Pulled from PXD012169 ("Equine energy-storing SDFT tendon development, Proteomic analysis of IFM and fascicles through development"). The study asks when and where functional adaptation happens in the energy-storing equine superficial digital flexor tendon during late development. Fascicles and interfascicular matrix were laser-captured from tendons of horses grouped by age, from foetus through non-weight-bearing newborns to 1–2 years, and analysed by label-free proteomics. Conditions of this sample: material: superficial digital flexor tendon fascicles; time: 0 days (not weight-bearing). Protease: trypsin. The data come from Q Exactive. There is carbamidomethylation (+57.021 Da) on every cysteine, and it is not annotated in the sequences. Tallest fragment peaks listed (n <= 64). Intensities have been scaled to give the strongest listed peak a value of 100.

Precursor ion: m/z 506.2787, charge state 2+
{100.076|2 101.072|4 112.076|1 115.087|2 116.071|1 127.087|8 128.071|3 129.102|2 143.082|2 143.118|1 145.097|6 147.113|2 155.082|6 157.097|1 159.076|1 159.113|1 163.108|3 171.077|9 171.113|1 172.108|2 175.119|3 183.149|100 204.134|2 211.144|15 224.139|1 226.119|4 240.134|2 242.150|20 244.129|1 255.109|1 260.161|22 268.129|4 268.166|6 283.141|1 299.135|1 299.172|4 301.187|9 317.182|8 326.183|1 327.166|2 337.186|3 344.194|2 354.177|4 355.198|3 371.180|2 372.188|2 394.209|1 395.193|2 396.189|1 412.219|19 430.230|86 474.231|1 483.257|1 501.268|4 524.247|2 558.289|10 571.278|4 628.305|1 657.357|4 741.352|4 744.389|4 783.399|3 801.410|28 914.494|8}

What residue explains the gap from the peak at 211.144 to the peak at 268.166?
The spacing comes out at 57.022. That corresponds to glycine (G), residue mass 57.021.

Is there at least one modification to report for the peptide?
None to report.

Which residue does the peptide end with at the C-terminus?
K = lysine.

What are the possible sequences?
LPGSVGEPGAK
Match probability: 95%

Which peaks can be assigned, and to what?
| m/z | ion |
|---|---|
| 129.102 | y(1)-H2O+ |
| 147.113 | y(1)+ |
| 183.149 | a(2)+ |
| 211.144 | b(2)+ |
| 226.119 | internal PGA |
| 244.129 | internal GSV |
| 268.166 | b(3)+ |
| 337.186 | b(4)-H2O+ |
| 355.198 | b(4)+ |
| 483.257 | y(5)-H2O+ |
| 501.268 | y(5)+ |
| 558.289 | y(6)+ |
| 657.357 | y(7)+ |
| 744.389 | y(8)+ |
| 783.399 | y(9)-H2O+ |
| 801.410 | y(9)+ |